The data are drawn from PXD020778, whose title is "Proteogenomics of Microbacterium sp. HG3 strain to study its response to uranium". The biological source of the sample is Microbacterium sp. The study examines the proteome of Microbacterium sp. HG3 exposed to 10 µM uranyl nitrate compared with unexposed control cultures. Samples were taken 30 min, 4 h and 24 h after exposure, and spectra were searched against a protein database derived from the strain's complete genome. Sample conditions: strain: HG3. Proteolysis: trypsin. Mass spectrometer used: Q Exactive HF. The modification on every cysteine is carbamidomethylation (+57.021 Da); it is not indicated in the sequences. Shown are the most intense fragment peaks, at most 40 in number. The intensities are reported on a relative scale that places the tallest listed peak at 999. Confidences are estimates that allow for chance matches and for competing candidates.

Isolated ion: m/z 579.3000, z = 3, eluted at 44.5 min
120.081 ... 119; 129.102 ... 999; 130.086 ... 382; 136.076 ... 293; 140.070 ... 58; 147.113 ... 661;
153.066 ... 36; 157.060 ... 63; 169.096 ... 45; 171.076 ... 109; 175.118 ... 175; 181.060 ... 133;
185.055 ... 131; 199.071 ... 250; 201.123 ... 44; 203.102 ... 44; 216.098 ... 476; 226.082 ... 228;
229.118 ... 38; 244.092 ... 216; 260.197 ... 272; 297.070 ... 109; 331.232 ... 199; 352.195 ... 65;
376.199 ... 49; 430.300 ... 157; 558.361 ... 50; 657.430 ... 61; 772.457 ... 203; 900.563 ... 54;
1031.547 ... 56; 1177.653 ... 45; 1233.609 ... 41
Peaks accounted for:
- 147.113: y1 +K
- 260.197: y2 +I
- 331.232: y3 +A
- 430.300: y4 +V
- 558.361: y5 +Q
- 657.430: y6 +V
- 772.457: y7 +D
- 900.563: y8 +K
- 1177.653: y11 +GGY
- 244.092: b2 +NE
- 129.102: y1-18
- 130.086: y1-17
- 226.082: b2-18
- 216.098: a2
- 201.123: internal-DL-28
- 229.118: internal-DL
- 136.076: imm Y
Peptide: NESDLGGYKDVQVAIK [99%]
Elemental formula: C75H122N20O27
Error: -0.4 ppm
Backbone bonds with an ion: 10 of 15
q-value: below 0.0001
Protein match: Peptide chain release factor 1 (prfA, A0ACD4B258)
Position in protein: 145-160
Measured neutral mass: 1734.878 Da
Order not fixed by the main ion series: N1-E2, S3-L5, G6-Y8